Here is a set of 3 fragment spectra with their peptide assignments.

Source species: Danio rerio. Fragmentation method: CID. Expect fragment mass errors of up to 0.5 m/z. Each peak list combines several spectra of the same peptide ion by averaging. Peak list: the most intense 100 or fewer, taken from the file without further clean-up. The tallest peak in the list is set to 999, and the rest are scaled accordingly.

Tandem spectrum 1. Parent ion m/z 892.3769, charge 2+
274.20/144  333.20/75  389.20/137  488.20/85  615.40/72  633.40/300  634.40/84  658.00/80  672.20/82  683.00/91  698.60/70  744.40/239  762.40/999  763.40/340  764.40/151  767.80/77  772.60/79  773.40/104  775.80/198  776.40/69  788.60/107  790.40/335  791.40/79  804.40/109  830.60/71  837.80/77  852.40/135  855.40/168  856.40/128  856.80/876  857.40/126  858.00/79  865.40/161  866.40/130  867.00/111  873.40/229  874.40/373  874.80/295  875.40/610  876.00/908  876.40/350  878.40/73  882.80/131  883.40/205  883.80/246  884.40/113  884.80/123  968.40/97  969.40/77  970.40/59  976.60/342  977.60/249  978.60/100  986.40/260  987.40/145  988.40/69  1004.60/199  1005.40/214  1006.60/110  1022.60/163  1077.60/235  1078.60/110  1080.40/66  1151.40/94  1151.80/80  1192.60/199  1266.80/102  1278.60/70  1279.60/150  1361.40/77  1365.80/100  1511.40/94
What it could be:
1. ESSDSSNTTIEDEDVR 99%
Assigned peaks: 762.40 (y(6)) | 875.40 (y(7)) | 976.60 (y(8)) | 763.40 (y(6) iso1) | 790.40 (b(8)-H2O) | 633.40 (y(5)) | 977.60 (y(8) iso1) | 883.80 (precursor-H2O++) | 744.40 (y(6)-H2O) | 1077.60 (y(9)) | 1005.40 (b(10)-NH3) | 1004.60 (b(10)-H2O) | 1022.60 (b(10)) | 274.20 (y(2)) | 389.20 (y(3)) | 1078.60 (y(9) iso1) | 1006.60 (b(10)-NH3 iso1) | 1365.80 (y(12)) | 488.20 (b(5)-H2O) | 634.40 (y(5) iso1) | 615.40 (y(5)-H2O) | 1278.60 (y(11))

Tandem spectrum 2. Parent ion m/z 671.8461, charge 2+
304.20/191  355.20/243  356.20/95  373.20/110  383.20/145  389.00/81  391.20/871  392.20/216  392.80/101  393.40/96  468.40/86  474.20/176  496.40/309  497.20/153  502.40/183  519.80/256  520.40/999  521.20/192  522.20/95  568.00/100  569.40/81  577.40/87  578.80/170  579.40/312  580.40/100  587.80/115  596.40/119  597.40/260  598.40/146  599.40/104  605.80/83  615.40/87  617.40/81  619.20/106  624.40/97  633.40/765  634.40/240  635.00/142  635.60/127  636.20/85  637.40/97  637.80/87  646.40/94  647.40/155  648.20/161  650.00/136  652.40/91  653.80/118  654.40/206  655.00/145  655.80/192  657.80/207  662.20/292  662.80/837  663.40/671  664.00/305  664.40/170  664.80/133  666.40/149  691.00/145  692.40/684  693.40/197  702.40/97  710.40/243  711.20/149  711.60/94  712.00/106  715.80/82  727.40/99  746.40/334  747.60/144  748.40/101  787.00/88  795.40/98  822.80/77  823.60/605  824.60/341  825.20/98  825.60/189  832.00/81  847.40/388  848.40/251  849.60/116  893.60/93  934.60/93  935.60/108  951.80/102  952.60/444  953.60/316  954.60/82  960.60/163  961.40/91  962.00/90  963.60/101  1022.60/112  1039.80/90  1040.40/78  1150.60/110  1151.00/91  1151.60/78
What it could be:
1. E(pyro)GDVLTLLESER 99%
Assigned peaks: 520.40 (y(4)) | 391.20 (y(3)) | 662.80 (precursor-H2O++) | 633.40 (y(5)) | 692.40 (b(7)-H2O) | 823.60 (b(8)) | 952.60 (b(9)) | 847.40 (y(7)) | 824.60 (b(8) iso1) | 746.40 (y(6)) | 953.60 (b(9) iso1) | 579.40 (b(6)-H2O) | 496.40 (b(5)) | 597.40 (b(6)) | 848.40 (y(7) iso1) | 355.20 (a(4)) | 710.40 (b(7)) | 634.40 (y(5) iso1) | 392.20 (y(3) iso1) | 693.40 (b(7)-H2O iso1) | 304.20 (y(2)) | 960.60 (y(8)) | 383.20 (b(4)) | 747.60 (y(6) iso1) | 1150.60 (b(11)-H2O) | 580.40 (b(6)-H2O iso1) | 934.60 (b(9)-H2O) | 961.40 (y(8) iso1) | 468.40 (a(5))

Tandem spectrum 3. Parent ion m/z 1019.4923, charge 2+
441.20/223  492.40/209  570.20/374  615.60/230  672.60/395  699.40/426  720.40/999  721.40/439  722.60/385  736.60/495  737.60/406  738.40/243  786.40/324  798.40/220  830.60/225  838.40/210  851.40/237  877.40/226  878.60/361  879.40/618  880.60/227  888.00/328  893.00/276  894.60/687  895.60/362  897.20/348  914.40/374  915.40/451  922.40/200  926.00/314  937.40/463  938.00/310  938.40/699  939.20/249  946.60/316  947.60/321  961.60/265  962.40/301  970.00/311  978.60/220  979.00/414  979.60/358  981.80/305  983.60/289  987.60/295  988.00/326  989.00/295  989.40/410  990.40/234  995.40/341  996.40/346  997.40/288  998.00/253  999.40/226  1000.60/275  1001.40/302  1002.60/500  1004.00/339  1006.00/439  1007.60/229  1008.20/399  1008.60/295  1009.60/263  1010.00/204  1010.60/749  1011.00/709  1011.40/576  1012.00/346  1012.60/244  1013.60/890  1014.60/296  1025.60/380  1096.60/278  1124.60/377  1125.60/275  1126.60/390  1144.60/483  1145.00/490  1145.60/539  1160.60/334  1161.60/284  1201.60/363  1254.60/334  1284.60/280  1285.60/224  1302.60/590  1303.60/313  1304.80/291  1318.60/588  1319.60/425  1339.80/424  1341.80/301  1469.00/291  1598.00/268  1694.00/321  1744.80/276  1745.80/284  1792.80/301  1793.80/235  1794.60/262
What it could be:
1. GHVFEESQVMGTPM(ox)FVVK 98%
Assigned peaks: 1013.60 (b(9)) | 1010.60 (precursor-H2O++) | 894.60 (y(8)) | 1302.60 (b(12)) | 736.60 (y(6)) | 1144.60 (b(10)) | 699.40 (b(6)) | 1339.80 (y(12)) | 1126.60 (b(10)-H2O) | 1025.60 (y(9)) | 1124.60 (y(10)) | 914.40 (b(8)) | 1201.60 (b(11)) | 895.60 (y(8) iso1) | 786.40 (b(7)) | 1303.60 (b(12) iso1) | 1014.60 (b(9) iso1) | 1008.60 (y(9)-NH3) | 1745.80 (y(15) iso1) | 1284.60 (b(12)-H2O) | 1744.80 (y(15)) | 1125.60 (y(10) iso1) | 1598.00 (y(14)) | 1007.60 (y(9)-H2O) | 1285.60 (b(12)-H2O iso1) | 441.20 (b(4)) | 492.40 (y(4))